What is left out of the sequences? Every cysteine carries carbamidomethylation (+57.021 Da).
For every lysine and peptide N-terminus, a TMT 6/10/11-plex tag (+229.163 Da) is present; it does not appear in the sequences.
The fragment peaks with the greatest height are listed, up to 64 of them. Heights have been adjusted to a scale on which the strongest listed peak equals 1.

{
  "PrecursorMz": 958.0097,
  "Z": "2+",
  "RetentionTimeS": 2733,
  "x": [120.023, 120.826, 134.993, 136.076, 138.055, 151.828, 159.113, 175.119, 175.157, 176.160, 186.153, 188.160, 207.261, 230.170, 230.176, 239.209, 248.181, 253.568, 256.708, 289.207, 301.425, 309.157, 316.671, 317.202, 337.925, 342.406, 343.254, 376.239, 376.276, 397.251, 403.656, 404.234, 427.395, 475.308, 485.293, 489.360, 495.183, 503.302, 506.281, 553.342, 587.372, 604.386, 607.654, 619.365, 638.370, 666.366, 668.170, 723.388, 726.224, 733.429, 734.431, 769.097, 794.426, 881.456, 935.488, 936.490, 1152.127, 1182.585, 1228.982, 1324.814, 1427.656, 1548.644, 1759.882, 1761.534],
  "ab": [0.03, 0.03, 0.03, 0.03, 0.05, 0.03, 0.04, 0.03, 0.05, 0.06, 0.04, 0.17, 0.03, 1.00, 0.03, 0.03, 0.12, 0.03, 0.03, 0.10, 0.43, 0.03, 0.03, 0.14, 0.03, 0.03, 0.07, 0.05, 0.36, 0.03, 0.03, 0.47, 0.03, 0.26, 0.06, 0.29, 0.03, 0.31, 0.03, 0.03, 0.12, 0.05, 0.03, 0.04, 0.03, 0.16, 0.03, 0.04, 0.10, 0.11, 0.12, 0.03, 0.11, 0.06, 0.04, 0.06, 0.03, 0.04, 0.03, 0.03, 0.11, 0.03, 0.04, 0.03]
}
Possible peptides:
- SSVYGASVSDEDLK, 99%
Intensity explained: 60%; Cleavages seen: 12 of 13; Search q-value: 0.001; Taxon: Mus musculus; Precursor neutral mass: 1914.005 Da; Order taken from the database: S9-D10
Interpreted peaks:
230.170  intact tag
404.234  b2+
376.276  y1+
503.302  b3+
489.360  y2+
475.308  a3+
666.366  b4+
317.202  b1+
733.429  y4+
794.426  b6+
289.207  a1+
881.456  b7+
485.293  b3-H2O+
604.386  y3+
376.239  a2+
723.388  b5+
1182.585  b10+
935.488  y6+
638.370  a4+
136.076  Y immonium

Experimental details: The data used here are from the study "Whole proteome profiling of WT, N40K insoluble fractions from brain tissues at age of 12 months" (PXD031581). The sample comes from Mus musculus. Sample details: run type: fraction series; material: hippocampus; time: 12 months of age; extract: RIPA-insoluble fraction (8 M urea, 2% SDS); tmt mix: wild type and N40K transgenic; fraction: 32. Proteins were subjected to digestion with trypsin. The mass spectrometer used was Q Exactive HF, with HCD as the fragmentation method.